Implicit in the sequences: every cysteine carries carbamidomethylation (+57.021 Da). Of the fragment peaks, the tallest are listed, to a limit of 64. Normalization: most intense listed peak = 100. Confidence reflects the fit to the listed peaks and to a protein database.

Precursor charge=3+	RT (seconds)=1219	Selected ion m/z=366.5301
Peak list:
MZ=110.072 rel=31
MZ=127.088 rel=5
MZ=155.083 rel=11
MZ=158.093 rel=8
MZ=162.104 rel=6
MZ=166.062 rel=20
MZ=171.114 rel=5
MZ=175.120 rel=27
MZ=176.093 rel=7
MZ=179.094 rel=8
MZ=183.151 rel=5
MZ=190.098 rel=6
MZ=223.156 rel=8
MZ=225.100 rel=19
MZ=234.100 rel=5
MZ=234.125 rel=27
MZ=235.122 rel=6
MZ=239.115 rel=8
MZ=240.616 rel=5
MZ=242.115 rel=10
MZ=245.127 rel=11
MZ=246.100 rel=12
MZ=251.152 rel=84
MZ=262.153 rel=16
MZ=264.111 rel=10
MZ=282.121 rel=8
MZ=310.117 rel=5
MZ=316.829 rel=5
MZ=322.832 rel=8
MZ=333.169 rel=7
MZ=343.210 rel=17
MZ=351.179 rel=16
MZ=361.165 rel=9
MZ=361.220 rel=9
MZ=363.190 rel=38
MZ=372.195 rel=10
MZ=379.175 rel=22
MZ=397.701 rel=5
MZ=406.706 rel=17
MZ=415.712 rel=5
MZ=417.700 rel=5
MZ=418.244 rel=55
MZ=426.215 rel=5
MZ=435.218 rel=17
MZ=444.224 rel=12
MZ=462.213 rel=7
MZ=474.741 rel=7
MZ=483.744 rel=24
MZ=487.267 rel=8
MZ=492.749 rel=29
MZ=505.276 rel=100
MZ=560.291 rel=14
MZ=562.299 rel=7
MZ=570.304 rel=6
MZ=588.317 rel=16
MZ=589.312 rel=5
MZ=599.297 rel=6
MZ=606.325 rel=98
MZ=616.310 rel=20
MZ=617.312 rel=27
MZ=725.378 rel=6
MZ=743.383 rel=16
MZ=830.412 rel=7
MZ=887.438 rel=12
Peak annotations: 110.07 immonium H | 127.09 int PG-CO | 155.08 int PG | 158.09 y1-NH3 | 175.12 y1 | 183.15 a2 | 225.10 int SH | 239.12 int HT | 242.12 int PGS | 245.13 y2-NH3 | 262.15 y2 | 264.11 int GSH-H2O | 282.12 int GSH | 343.21 y3-H2O | 361.22 y3 | 363.19 y7-H2O++ | 372.20 y7++ | 379.18 int PGSH | 406.71 y8-H2O++ | 415.71 y8++ | 418.24 y4 | 435.22 y9-H2O++ | 444.22 y9++ | 483.74 y10-H2O++ | 487.27 y5-H2O | 492.75 y10++ | 505.28 y5 | 588.32 y6-H2O | 606.33 y6 | 725.38 y7-H2O | 743.38 y7 | 830.41 y8 | 887.44 y9
Likeliest peptide: IPGSHTSGVSR (almost certain, 99%)
Mods: none | Elemental formula: C45H76N16O16 | Monoisotopic mass: 1096.5625 Da | Precursor error: +5.4 ppm | Share of listed intensity explained: 65% | Bond coverage: 10 of 10 | From protein: Phytanoyl-CoA dioxygenase domain-containing protein 1 (PHYHD1, Q5SRE7) | Position in protein: 190-200 | Taxon: Homo sapiens | Residues whose order the peaks leave open: none

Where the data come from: Species sampled: Homo sapiens. Ions fragmented via HCD.